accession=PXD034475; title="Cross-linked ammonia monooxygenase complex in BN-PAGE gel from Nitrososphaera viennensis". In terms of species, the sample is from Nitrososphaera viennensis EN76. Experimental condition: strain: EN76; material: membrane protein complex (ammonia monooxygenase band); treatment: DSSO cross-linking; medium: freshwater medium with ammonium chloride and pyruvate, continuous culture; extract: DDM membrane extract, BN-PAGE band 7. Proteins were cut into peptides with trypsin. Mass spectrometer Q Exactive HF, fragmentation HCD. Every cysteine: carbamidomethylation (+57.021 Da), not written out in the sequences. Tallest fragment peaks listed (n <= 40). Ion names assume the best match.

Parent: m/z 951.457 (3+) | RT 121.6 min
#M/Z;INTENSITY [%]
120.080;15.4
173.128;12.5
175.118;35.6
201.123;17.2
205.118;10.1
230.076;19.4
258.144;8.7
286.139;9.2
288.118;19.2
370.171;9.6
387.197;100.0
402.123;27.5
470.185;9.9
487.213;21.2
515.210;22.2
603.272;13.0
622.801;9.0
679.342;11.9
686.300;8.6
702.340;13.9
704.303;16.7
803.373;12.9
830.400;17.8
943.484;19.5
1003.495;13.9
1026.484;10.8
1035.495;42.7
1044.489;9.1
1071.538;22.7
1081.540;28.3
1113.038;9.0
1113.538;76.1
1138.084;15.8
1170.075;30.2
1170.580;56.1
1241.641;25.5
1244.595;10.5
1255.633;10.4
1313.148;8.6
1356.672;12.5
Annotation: none
Call: unassigned
Observed mass: 2851.349 Da